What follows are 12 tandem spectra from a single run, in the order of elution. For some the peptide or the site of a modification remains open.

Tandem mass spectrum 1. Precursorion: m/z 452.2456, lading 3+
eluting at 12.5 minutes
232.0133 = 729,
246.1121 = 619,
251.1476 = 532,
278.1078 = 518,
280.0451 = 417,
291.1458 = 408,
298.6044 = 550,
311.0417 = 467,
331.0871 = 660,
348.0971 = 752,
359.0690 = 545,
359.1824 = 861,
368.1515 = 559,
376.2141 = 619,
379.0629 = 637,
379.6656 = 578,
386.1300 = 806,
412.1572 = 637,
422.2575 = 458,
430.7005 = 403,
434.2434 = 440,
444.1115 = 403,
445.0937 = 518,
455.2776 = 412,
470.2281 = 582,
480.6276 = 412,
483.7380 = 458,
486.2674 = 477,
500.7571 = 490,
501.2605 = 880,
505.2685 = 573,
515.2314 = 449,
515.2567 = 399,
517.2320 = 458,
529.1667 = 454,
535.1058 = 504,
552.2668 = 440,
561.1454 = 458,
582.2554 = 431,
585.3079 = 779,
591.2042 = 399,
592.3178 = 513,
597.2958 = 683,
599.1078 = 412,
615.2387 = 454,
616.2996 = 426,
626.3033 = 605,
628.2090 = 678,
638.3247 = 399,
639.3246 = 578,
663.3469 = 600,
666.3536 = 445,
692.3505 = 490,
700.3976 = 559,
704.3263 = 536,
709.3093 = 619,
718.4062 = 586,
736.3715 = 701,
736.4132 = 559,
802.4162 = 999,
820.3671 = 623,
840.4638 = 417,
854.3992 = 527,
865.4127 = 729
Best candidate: unassigned

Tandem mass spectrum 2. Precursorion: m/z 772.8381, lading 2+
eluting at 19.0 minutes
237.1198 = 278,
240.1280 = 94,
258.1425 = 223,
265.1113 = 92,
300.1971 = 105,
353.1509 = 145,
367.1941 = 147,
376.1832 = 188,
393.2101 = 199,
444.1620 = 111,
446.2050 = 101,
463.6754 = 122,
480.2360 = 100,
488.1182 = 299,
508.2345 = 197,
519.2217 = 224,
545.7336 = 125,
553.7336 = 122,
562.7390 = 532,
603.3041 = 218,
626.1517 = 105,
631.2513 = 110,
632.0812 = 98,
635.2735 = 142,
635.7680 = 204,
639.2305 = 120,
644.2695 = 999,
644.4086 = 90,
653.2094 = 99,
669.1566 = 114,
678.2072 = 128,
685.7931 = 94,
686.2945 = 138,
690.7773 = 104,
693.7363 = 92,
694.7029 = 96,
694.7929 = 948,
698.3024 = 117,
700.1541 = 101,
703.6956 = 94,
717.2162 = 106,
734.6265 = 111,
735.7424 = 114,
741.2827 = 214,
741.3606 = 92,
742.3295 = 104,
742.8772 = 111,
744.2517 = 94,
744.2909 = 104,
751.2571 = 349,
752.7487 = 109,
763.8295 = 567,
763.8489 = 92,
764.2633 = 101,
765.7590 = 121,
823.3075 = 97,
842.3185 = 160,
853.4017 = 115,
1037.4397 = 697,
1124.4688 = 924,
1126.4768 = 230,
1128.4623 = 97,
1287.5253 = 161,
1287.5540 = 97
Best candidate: GVTYSLTT(-18.01)TC(+57.02)C(+57.02)SGR (15%); else GVTYSLTTT(-18.01)C(+57.02)C(+57.02)SGR (15%)
Peak labels for the first candidate: 639.2305 = y5; 823.3075 = y7; 1037.4397 = y9; 519.2217 = y9++; 1124.4688 = y10; 562.7390 = y10++; 1287.5253 = y11; 644.2695 = y11++; 694.7929 = y12++; 258.1425 = b3; 508.2345 = b5; 553.7336 = y10-H2O++; 685.7931 = y12-H2O++; 603.3041 = b6-H2O; 763.8295 = precursor-H2O++; 686.2945 = y12-H2O++ 13C

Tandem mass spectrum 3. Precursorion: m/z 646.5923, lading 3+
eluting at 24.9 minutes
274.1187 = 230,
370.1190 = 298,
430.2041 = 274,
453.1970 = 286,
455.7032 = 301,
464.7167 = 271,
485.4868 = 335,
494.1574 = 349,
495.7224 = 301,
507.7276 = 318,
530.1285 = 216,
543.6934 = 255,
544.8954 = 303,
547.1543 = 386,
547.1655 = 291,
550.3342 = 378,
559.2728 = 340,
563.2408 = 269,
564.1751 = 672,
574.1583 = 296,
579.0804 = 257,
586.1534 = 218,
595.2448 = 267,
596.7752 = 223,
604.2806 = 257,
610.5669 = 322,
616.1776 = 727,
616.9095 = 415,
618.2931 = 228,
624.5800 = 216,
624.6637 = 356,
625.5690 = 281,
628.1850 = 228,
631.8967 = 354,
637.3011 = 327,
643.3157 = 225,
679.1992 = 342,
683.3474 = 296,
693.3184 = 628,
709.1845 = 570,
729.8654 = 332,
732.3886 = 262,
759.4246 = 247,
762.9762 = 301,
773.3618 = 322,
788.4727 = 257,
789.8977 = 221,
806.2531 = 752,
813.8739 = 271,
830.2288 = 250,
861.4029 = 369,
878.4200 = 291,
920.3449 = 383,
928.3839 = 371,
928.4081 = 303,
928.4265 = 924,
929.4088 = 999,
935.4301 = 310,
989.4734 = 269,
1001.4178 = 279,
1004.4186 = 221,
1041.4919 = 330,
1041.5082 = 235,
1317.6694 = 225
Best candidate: C(+57.02)PEC(+57.02)C(+57.02)VIC(+57.02)SPGS(-18.01)YNPR (15%); else C(+57.02)PEC(+57.02)C(+57.02)VIC(+57.02)S(-18.01)PGSYNPR (10%)
Peak labels for the first candidate: 618.2931 = y5; 430.2041 = y8++; 547.1655 = b4; 806.2531 = b6; 1001.4178 = y9-H2O

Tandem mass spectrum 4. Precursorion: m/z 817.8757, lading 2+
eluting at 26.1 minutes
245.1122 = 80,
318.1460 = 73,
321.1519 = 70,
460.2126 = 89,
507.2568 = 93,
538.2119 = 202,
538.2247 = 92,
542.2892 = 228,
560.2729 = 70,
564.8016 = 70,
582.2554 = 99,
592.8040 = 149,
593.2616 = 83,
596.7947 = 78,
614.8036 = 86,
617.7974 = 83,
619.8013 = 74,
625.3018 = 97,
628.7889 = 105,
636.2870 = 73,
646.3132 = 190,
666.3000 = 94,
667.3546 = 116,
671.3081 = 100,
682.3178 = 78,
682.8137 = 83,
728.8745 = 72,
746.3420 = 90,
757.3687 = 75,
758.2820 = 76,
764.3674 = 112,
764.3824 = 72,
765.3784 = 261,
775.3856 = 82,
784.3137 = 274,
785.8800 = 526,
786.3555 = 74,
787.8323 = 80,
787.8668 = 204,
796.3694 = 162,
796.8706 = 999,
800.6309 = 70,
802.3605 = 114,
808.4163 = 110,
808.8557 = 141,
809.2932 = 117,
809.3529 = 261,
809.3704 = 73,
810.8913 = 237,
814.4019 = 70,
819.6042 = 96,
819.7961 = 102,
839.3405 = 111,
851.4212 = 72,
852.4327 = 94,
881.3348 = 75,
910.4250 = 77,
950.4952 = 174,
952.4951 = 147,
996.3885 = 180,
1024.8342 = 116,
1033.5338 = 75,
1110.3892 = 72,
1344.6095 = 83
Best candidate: DIDGHM(+15.99)VNLDK(+43.01)YR (40%)
Peak labels: 851.4212 = y6; 950.4952 = y7; 617.7974 = y9++; 646.3132 = y10++; 538.2247 = b5; 784.3137 = b7; 321.1519 = y2-NH3; 1033.5338 = y8-CH4SO; 881.3348 = b8-NH3; 785.8800 = precursor-CH4SO++; 808.8557 = precursor-H2O++; 809.3704 = precursor-NH3++; 809.3529 = precursor-H2O++ 13C

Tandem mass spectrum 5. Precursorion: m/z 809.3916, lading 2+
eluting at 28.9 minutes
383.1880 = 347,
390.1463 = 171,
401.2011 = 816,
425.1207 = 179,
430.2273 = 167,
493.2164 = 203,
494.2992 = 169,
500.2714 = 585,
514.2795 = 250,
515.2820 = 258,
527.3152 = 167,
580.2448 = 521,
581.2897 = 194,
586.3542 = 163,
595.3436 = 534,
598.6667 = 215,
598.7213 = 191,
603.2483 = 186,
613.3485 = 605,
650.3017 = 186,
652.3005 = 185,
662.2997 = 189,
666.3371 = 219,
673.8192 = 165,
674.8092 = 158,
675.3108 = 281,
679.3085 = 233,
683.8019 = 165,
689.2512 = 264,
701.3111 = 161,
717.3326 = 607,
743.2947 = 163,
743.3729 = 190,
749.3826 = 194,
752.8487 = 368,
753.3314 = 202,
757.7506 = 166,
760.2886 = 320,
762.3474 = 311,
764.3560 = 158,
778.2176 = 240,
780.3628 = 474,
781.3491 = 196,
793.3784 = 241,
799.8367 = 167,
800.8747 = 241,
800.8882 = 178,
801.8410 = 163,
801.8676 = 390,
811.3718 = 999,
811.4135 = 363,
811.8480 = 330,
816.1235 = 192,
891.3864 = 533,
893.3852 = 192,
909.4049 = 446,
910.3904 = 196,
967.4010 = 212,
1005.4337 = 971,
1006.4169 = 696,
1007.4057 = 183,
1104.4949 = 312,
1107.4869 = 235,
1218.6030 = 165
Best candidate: IASELVNE(-18.01)TVSAC(+57.02)SR (60%); else IASELVNET(-18.01)VSAC(+57.02)SR (25%)
Peak labels for the first candidate: 493.2164 = y4; 580.2448 = y5; 679.3085 = y6; 780.3628 = y7; 891.3864 = y8; 1005.4337 = y9; 1104.4949 = y10; 673.8192 = y12++; 717.3326 = y13++; 752.8487 = y14++; 401.2011 = b4; 514.2795 = b5; 613.3485 = b6; 662.2997 = y6-NH3; 762.3474 = y7-H2O; 383.1880 = b4-H2O; 595.3436 = b6-H2O; 800.8882 = precursor-NH3++

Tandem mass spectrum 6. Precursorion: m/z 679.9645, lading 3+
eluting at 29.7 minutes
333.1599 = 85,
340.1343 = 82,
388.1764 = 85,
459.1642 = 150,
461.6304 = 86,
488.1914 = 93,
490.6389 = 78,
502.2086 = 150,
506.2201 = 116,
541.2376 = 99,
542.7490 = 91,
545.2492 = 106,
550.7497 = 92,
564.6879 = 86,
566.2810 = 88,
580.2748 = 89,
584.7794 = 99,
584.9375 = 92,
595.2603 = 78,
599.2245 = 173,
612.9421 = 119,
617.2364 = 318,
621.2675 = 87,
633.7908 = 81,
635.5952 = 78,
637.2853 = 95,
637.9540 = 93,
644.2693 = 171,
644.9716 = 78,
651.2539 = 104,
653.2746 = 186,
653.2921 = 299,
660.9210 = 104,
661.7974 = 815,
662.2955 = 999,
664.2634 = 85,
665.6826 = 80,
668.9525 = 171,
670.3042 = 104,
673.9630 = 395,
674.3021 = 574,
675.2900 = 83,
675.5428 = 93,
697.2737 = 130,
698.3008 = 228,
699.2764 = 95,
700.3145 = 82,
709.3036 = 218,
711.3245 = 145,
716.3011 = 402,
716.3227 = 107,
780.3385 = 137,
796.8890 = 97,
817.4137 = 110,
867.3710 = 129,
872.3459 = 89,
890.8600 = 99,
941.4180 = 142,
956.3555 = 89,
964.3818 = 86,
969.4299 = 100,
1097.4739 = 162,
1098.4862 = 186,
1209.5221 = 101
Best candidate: EKEDDVPQFT(-18.01)SAGENFDK (40%)
Peak labels: 709.3036 = y6; 780.3385 = y7; 867.3710 = y8; 1097.4739 = y10; 661.7974 = y12++; 711.3245 = y13++; 890.8600 = y16++; 502.2086 = b4; 617.2364 = b5; 716.3011 = b6; 941.4180 = b8; 506.2201 = y4-NH3; 653.2921 = y12-NH3++; 599.2245 = b5-H2O; 698.3008 = b6-H2O; 699.2764 = b6-NH3; 621.2675 = b11-NH3++; 673.9630 = precursor-H2O+++; 459.1642 = int(EDDV); 488.1914 = int(KEDD); 662.2955 = y12++ 13C; 674.3021 = precursor-H2O+++ 13C; 1098.4862 = y10 13C

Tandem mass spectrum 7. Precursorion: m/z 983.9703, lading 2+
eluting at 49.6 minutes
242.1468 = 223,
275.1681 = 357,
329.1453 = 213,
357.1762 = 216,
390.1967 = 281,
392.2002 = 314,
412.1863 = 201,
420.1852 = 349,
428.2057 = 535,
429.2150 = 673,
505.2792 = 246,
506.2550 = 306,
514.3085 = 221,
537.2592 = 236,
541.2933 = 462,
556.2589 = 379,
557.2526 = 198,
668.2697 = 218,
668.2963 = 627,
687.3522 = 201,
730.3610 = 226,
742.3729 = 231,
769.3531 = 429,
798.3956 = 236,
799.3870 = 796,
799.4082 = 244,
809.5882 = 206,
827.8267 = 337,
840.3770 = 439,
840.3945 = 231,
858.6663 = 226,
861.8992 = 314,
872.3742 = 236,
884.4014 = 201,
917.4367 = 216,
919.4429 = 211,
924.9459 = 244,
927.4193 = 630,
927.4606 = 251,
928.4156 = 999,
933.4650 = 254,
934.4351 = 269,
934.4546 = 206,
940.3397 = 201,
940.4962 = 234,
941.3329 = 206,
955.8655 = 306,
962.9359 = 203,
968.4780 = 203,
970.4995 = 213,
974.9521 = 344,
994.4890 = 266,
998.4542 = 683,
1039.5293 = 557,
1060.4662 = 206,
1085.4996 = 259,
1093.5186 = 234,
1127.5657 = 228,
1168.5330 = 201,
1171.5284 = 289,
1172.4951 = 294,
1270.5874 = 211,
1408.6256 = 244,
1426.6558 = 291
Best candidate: VQEAIQEGIASATMFDGAK with an M+1 precursor (65%); else VQEAIQ(+0.98)EGIASATMFDGAK (20%)
Peak labels for the first candidate: 275.1681 = y3; 390.1967 = y4; 537.2592 = y5; 668.2963 = y6; 769.3531 = y7; 840.3945 = y8; 927.4193 = y9; 998.4542 = y10; 357.1762 = b3; 428.2057 = b4; 541.2933 = b5; 798.3956 = b7; 1039.5293 = b10; 1093.5186 = y11-H2O; 1408.6256 = y14-NH3; 924.9459 = y18-H2O++; 974.9521 = precursor-NH3++; 242.1468 = int(GIA); 329.1453 = int(QEA); 928.4156 = y9 13C

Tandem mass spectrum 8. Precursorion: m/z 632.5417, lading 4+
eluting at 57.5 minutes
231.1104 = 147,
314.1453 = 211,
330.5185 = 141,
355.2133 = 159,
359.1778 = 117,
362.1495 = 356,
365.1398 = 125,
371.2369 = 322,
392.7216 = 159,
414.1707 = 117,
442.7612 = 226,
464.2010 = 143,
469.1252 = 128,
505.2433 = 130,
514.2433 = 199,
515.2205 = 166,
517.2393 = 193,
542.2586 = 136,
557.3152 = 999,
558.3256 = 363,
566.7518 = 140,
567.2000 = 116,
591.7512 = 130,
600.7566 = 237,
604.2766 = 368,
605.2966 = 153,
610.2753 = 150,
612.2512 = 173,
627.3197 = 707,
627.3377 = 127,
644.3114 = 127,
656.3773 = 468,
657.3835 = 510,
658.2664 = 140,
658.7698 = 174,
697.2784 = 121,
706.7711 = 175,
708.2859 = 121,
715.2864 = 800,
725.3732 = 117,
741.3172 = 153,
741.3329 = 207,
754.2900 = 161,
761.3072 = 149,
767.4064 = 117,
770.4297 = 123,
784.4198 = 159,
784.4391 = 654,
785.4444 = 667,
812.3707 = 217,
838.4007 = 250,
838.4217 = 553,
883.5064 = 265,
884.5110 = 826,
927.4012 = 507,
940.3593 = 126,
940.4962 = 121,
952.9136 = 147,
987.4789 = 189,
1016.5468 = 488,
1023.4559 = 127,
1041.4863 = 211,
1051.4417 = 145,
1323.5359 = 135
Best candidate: IPSITDPNFINN(+0.98)C(+57.02)LDAHNEWR (85%); else IPSITDPNFIN(+0.98)NC(+57.02)LDAHNEWR (5%)
Theoretical neutral mass: 2526.1598 Da
Precursor mass error: -8.7 ppm
Peak labels for the first candidate: 604.2766 = y4; 741.3329 = y5; 812.3707 = y6; 927.4012 = y7; 464.2010 = y7++; 600.7566 = y9++; 658.2664 = y10++; 715.2864 = y11++; 627.3197 = b6; 838.4217 = b8; 1023.4559 = y8-NH3; 591.7512 = y9-H2O++; 706.7711 = y11-NH3++; 514.2433 = int(PSITD); 658.7698 = y10++ 13C

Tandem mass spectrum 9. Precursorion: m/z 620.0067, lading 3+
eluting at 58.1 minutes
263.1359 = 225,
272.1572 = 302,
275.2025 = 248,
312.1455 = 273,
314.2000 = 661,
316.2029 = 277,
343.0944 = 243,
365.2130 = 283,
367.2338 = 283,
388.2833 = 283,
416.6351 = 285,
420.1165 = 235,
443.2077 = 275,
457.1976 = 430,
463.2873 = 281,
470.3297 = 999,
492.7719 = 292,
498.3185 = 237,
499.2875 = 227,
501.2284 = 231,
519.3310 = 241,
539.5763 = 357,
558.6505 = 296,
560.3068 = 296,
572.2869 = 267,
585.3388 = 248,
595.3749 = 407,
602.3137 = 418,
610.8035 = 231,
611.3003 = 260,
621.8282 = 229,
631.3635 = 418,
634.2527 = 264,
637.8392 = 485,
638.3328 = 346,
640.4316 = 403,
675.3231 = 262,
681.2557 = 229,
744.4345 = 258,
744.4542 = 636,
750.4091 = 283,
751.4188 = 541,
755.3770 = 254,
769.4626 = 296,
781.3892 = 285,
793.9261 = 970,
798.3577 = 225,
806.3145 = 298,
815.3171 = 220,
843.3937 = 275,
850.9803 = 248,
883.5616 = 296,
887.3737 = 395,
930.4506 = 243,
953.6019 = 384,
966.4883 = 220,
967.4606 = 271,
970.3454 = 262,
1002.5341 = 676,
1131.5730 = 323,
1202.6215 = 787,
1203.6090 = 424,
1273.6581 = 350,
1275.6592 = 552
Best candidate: SAISLLAAEEEIN(+0.98)QLKK (65%); else SAISLLAAEEEINQ(+0.98)LKK (35%)
Peak labels for the first candidate: 275.2025 = y2; 388.2833 = y3; 631.3635 = y5; 744.4542 = y6; 1002.5341 = y8; 1131.5730 = y9; 1202.6215 = y10; 1273.6581 = y11; 750.4091 = y13++; 793.9261 = y14++; 272.1572 = b3; 492.7719 = y8-H2O++

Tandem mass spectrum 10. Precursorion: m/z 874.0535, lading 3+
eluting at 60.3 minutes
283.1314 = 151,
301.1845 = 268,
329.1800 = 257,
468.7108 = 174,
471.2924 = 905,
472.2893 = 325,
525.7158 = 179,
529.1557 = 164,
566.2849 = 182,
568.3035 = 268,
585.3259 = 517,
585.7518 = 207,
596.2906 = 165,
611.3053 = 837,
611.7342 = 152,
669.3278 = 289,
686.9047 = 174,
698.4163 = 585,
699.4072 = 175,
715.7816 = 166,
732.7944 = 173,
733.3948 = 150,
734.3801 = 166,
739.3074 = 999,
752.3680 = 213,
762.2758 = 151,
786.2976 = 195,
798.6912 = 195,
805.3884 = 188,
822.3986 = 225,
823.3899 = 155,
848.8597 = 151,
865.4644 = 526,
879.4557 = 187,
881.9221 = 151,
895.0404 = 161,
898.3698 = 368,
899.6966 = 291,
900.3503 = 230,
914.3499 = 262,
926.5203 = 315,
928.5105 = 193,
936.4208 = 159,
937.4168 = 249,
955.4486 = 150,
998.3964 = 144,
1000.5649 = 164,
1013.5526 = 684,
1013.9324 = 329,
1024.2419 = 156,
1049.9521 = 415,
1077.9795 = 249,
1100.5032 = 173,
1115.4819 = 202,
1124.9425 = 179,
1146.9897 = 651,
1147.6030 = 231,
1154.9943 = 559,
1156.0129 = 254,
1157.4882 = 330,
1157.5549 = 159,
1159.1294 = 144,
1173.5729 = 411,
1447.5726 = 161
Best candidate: NLTPNAPN(-17.03)MC(+57.02)GMYC(+57.02)SDLLNPNLK (30%)
Peak labels: 471.2924 = y4; 585.3259 = y5; 698.4163 = y6; 926.5203 = y8; 1013.5526 = y9; 1173.5729 = y10; 329.1800 = b3; 611.3053 = b6; 805.3884 = b8; 936.4208 = b9; 1447.5726 = b13; 568.3035 = y5-NH3; 301.1845 = a3

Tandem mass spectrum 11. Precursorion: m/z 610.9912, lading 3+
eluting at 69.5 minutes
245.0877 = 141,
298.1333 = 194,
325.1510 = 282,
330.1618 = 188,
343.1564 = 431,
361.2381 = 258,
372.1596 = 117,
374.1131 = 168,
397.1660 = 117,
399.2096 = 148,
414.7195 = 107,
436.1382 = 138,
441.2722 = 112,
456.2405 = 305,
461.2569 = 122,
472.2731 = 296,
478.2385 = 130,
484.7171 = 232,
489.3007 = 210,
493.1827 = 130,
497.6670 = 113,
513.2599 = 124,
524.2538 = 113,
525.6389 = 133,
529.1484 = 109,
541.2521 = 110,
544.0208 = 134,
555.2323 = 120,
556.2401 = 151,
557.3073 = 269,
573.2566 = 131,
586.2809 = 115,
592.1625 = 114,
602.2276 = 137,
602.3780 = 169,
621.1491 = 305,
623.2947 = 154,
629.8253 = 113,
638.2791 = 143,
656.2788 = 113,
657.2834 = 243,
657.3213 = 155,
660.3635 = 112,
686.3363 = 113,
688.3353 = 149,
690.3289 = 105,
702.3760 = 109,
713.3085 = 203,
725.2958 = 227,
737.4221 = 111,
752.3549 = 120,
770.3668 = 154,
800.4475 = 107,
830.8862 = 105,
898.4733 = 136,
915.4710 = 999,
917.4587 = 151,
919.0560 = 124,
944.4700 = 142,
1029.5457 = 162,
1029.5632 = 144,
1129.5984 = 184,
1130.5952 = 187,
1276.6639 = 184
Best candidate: LVNEVFTIDDT(-18.01)LQTLK (50%); else LVNEVFTIDD(-18.01)TLQTLK (30%); else LVNEVFTID(-18.01)DTLQTLK (10%)
Peak labels for the first candidate: 361.2381 = y3; 489.3007 = y4; 602.3780 = y5; 800.4475 = y7; 915.4710 = y8; 1129.5984 = y10; 1276.6639 = y11; 456.2405 = b4; 702.3760 = b6; 472.2731 = y4-NH3; 629.8253 = y11-H2O++; 330.1618 = int(TID); 343.1564 = int(VNE); 1130.5952 = y10 13C

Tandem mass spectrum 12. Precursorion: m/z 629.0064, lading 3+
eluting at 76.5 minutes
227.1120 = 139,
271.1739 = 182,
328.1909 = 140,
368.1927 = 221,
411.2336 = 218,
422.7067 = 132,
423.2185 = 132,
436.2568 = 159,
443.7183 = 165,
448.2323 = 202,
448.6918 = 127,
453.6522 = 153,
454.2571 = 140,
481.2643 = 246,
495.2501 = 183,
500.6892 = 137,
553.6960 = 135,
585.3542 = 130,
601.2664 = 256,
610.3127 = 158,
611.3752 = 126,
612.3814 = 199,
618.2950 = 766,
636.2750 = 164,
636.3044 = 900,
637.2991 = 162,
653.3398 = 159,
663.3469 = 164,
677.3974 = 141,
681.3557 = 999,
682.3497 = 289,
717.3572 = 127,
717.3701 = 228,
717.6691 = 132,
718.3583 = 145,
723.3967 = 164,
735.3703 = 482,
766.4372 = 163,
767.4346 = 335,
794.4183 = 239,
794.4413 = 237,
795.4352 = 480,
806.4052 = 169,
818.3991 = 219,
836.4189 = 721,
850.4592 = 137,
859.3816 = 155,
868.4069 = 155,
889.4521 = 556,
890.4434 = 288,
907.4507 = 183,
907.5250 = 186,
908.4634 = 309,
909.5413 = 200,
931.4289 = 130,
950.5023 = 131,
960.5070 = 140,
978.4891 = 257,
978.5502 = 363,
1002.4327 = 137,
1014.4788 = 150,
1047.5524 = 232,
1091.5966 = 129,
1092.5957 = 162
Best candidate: LAGPAAAELLAATVSTGFS(-18.01)R (30%)
Peak labels: 448.2323 = y4; 636.3044 = y6; 735.3703 = y7; 368.1927 = y7++; 836.4189 = y8; 907.4507 = y9; 978.4891 = y10; 1091.5966 = y11; 681.3557 = b8; 794.4413 = b9; 907.5250 = b10; 978.5502 = b11; 227.1120 = y2-NH3; 618.2950 = y6-H2O; 717.3701 = y7-H2O; 718.3583 = y7-NH3; 889.4521 = y9-H2O; 890.4434 = y9-NH3; 960.5070 = y10-H2O; 663.3469 = b8-H2O; 766.4372 = a9; 1092.5957 = y11 13C

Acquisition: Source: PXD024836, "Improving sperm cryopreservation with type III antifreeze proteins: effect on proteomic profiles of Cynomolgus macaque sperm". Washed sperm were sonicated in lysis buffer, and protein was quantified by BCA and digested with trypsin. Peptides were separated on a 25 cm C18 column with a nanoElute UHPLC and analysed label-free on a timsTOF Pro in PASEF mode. Sample conditions: organism: Macaca fascicularis; material: sperm. The proteins were cleaved with trypsin. Instrument used: timsTOF Pro.